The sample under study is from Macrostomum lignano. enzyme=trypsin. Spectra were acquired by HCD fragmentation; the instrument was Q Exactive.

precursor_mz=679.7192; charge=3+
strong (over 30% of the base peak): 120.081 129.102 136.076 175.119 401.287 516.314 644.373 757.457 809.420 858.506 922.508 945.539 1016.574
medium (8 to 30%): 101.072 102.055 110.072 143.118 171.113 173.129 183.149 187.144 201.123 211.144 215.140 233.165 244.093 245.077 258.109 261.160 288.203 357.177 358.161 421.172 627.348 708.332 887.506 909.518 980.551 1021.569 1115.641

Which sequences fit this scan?
1) LKQEYFLVASTLQDIIR (0.98)

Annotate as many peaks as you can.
{"175.12": "y1", "288.20": "y2", "401.29": "y3", "516.31": "y4", "644.37": "y5", "757.46": "y6", "858.51": "y7", "945.54": "y8", "1016.57": "y9", "1115.64": "y10", "809.42": "b6", "922.51": "b7", "1021.57": "b8", "627.35": "y5-17", "143.12": "internal VA-28", "171.11": "internal VA", "187.14": "internal TL-28", "215.14": "internal TL", "233.17": "internal FL-28", "244.09": "internal QD", "258.11": "internal QE", "261.16": "internal FL", "357.18": "internal LQD", "421.17": "internal QEY", "101.07": "Q immonium", "102.06": "E immonium", "120.08": "F immonium", "136.08": "Y immonium"}

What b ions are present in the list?
b6, b7 and b8.

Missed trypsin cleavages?
No cut occurred after K2, so the count is 1.